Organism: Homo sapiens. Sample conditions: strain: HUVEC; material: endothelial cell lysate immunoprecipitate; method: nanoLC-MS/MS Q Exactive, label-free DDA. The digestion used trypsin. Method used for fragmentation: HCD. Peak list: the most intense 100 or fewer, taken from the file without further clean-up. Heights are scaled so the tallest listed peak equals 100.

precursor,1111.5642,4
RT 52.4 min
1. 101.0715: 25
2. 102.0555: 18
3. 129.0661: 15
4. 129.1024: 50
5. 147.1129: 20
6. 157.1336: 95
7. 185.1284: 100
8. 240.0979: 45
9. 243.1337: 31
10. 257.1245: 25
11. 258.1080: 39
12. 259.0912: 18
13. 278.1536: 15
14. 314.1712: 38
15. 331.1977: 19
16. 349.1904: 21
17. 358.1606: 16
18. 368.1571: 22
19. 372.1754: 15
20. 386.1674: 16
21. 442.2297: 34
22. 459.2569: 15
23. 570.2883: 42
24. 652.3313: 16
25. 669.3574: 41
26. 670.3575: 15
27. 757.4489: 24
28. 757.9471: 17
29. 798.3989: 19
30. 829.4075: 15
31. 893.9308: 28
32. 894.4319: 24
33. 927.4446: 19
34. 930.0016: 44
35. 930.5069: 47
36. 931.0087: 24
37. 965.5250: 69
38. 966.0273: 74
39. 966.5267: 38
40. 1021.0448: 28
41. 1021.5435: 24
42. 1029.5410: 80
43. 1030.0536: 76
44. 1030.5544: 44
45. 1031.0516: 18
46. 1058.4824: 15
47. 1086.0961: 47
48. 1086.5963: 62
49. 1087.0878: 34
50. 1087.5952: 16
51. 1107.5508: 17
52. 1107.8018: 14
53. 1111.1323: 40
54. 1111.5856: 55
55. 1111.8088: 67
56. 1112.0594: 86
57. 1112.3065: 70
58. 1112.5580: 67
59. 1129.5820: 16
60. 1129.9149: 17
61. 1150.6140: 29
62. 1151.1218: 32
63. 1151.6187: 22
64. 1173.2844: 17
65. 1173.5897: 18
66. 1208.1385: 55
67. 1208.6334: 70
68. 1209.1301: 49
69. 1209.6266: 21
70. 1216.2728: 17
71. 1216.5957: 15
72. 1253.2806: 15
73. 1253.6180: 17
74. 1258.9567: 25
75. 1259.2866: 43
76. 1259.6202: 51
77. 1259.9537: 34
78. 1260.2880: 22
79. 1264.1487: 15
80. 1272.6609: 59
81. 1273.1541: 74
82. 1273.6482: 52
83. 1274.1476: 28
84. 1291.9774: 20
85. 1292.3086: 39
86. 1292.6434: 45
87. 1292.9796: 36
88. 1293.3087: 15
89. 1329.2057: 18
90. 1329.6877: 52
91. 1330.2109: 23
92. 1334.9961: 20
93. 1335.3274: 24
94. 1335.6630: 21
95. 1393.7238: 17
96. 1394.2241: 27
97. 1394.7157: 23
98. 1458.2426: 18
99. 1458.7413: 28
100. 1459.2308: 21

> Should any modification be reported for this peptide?
No.

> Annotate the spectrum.
147.11: y1 +K; 278.15: y2 +M; 349.19: y3 +A; 757.45: y13^2+; 930.00: y16^2+ +TED; 965.53: y17^2+ +A; 1029.54: y18^2+ +Q; 1086.10: y19^2+ +L; 1150.61: y20^2+ +E; 1208.14: y21^2+ +D; 1272.66: y22^2+ +E; 1329.21: y23^2+ +L; 1393.72: y24^2+ +E; 1458.24: y25^2+ +E; 1258.96: y32^3+; 1291.98: y33^3+ +V; 185.13: b2 +AL; 314.17: b3 +E; 442.23: b4 +Q; 570.29: b5 +Q; 669.36: b6 +V; 798.40: b7 +E; 927.44: b8 +E; 1058.48: b9 +M; 829.41: b14^2+; 893.93: b15^2+ +E; 129.10: y1-18; 1021.04: y18-17^2+; 652.33: b6-17; 157.13: a2; 240.10: internal-EQ-18; 243.13: internal-LE; 257.12: internal-QQ; 258.11: internal-EQ; 259.09: internal-EE; 358.16: internal-VEE; 368.16: internal-EQQ-18; 372.18: internal-LEE; 386.17: internal-EQQ; 101.07: imm Q; 102.06: imm E; 670.36: b6 isotope; 757.95: y13^2+ isotope; 894.43: b15^2+ isotope; 930.51: y16^2+ isotope; 931.01: y16^2+ 2nd isotope; 966.03: y17^2+ isotope; 966.53: y17^2+ 2nd isotope; 1021.54: y18-17^2+ isotope; 1086.60: y19^2+ isotope; 1151.12: y20^2+ isotope; 1151.62: y20^2+ 2nd isotope; 1208.63: y21^2+ isotope; 1209.13: y21^2+ 2nd isotope; 1209.63: y21^2+ 3rd isotope; 1259.29: y32^3+ isotope; 1259.62: y32^3+ 2nd isotope; 1259.95: y32^3+ 3rd isotope; 1273.15: y22^2+ isotope; 1273.65: y22^2+ 2nd isotope; 1274.15: y22^2+ 3rd isotope; 1292.31: y33^3+ isotope; 1292.64: y33^3+ 2nd isotope; 1292.98: y33^3+ 3rd isotope; 1394.22: y24^2+ isotope; 1394.72: y24^2+ 2nd isotope; 1458.74: y25^2+ isotope; 1459.23: y25^2+ 2nd isotope

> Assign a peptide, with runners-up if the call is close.
#1 ALEQQVEEMKTQLEELEDELQATEDAKLRLEVNLQAMK (firm, 99%)

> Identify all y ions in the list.
y1, y2, y3, y13, y16, y17, y18, y19, y20, y21, y22, y23, y24, y25, y32 and y33.